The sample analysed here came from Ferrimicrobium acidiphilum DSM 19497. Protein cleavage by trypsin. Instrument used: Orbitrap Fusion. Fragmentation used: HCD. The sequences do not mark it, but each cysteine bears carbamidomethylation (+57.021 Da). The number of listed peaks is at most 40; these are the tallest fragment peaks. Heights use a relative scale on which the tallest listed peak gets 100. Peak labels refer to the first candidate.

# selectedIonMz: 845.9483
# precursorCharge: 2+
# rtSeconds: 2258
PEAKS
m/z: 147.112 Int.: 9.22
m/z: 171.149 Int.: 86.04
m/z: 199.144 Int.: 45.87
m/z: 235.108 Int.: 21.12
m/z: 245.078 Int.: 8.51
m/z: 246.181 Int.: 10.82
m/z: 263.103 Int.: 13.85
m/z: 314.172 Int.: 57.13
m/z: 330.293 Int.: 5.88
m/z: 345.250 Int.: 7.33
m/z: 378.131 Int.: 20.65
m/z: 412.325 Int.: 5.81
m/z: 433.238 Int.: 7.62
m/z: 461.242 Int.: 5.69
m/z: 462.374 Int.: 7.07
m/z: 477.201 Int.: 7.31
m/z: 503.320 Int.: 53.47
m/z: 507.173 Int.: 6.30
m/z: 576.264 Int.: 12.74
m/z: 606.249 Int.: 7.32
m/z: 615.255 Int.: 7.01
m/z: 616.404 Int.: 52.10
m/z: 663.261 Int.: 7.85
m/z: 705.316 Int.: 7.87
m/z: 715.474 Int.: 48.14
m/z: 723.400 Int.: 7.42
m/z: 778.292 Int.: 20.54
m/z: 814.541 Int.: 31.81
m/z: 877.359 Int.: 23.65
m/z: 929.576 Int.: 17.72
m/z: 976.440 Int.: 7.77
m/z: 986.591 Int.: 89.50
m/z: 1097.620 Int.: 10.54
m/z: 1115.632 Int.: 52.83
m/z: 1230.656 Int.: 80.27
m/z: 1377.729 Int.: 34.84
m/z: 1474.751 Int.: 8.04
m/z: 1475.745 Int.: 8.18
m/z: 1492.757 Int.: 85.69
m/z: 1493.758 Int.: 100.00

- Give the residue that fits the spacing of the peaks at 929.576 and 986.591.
  A residue mass of 57.021, that of glycine (G), matches the observed gap of 57.015.

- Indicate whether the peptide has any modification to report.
  Nope.

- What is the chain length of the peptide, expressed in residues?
  It contains 16 residues.

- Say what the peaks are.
  y1+	147.112
y2+	246.181
y3+	345.250
y5+	503.320
y6+	616.404
y7+	715.474
y8+	814.541
y9+	929.576
y10+	986.591
y11+	1115.632
y12+	1230.656
y13+	1377.729
y14+	1492.757
b2+	199.144
b3+	314.172
b4+	461.242
b5+	576.264
b6+	705.316
b8+	877.359
y11-H2O+	1097.620
y14-H2O+	1474.751
a2+	171.149
internal DF-CO	235.108
internal DE	245.078
internal DF	263.103
internal DFD	378.131
internal VDFD	477.201
internal DFDE	507.173
y14-H2O+ isotope	1475.745
y14+ isotope	1493.758

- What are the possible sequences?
  VVDFDEGDVVIGTVVK
Certainty: very strong